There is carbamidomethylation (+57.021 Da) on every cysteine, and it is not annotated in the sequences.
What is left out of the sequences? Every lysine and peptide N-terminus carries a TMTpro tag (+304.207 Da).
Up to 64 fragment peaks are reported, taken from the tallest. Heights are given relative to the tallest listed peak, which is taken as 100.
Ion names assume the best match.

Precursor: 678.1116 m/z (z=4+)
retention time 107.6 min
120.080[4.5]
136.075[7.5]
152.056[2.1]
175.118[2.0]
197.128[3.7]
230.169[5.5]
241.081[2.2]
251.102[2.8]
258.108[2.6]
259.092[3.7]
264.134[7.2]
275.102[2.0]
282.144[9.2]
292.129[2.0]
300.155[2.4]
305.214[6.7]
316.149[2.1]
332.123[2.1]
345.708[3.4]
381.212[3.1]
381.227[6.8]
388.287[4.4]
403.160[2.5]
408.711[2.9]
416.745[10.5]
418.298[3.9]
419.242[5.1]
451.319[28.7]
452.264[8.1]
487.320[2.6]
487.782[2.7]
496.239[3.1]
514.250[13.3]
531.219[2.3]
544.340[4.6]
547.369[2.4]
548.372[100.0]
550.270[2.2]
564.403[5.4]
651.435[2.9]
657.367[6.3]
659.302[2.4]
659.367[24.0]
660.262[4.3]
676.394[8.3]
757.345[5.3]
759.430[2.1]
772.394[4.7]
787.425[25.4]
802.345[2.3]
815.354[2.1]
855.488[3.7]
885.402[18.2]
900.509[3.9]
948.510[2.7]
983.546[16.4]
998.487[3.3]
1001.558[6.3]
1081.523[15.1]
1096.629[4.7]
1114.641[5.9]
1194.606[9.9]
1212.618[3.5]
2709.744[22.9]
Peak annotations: 136.075 -> immonium Y, 197.128 -> internal-VP, 251.102 -> internal-YS, 282.144 -> internal-PTT-18, 300.155 -> internal-PTT, 305.214 -> cleaved tag, 316.149 -> internal-TVD, 418.298 -> b1, 451.319 -> y1, 487.320 -> b2-98, 514.250 -> internal-PTTVD, 544.340 -> b3-98, 548.372 -> y2, 659.367 -> b4-98, 757.345 -> b4, 787.425 -> b5-98, 885.402 -> b5, 900.509 -> b6-98, 998.487 -> b6, 1001.558 -> b7-98, 1081.523 -> b7-18, 1114.641 -> b8-98, 1194.606 -> b8-18, 1212.618 -> b8
Ranked matches:
- LS[+79.9663]GDQITLPTTVDYSSVPK (0.99)
Calculated mass: 2708.4171 Da
Share of listed intensity explained: 62%
Cleavages seen: 7 of 18
Organism: Mus musculus
Precursor neutral mass: 2708.417 Da
Order not shown by the fragments: S2-D4, T7-L8, P9-V17

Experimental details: In terms of species, the sample is from Mus musculus. Sample details: material: chondrocytes; extract: phosphopeptide enriched (Fe-NTA); fraction: 11. Digestion of the proteins employed trypsin. Source instrument: Orbitrap Fusion Lumos.